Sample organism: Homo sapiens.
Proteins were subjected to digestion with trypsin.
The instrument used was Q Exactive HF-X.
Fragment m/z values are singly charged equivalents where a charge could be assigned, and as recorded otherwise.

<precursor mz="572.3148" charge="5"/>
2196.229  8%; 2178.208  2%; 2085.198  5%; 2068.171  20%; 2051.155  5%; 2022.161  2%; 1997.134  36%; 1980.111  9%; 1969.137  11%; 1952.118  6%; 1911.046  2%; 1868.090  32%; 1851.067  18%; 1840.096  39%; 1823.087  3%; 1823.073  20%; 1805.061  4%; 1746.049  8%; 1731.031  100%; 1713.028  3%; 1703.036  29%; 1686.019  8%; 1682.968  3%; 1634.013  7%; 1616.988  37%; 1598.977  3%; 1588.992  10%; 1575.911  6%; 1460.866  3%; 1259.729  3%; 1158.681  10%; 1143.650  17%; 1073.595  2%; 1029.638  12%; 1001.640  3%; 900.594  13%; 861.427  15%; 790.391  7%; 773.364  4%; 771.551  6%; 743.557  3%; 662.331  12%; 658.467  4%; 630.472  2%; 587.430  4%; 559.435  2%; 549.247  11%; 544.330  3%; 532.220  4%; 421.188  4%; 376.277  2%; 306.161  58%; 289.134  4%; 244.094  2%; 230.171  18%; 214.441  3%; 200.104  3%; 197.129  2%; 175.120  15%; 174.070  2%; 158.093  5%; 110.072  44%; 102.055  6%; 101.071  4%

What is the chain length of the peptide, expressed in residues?
The peptide has 18 residues.

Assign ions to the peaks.
y1: 175.120
y2: 306.161
y3: 421.188
y4: 549.247
y5: 662.331
y6: 790.391
y7: 861.427
b1: 587.430
b2: 658.467
b3: 771.551
b4: 900.594
b5: 1029.638
b6: 1158.681
b7: 1259.729
b8: 1616.988
b9: 1731.031
b10: 1868.090
b11: 1997.134
b12: 2068.171
b13: 2196.229
y1-NH3: 158.093
y2-NH3: 289.134
y4-NH3: 532.220
y6-NH3: 773.364
b8-H2O: 1598.977
b9-H2O: 1713.028
b10-NH3: 1851.067
b11-NH3: 1980.111
b12-NH3: 2051.155
b13-H2O: 2178.208
a1: 559.435
a2: 630.472
a3: 743.557
a5: 1001.640
a8: 1588.992
a9: 1703.036
a10: 1840.096
a11: 1969.137
internal AQ: 200.104
internal QD: 244.094
immonium Q: 101.071
immonium E: 102.055
immonium H: 110.072
tag ion: 230.171

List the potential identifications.
(+229.16)-K(+229.16)ALEEETK(+229.16)NHEAQIQDMR [0.99]

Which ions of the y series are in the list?
y1, y2, y3, y4, y5, y6 and y7.

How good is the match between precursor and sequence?
Calculation gives m/z 572.3147, hence an error of +0.1 ppm.

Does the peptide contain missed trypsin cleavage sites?
2 in total, after K1 and K8.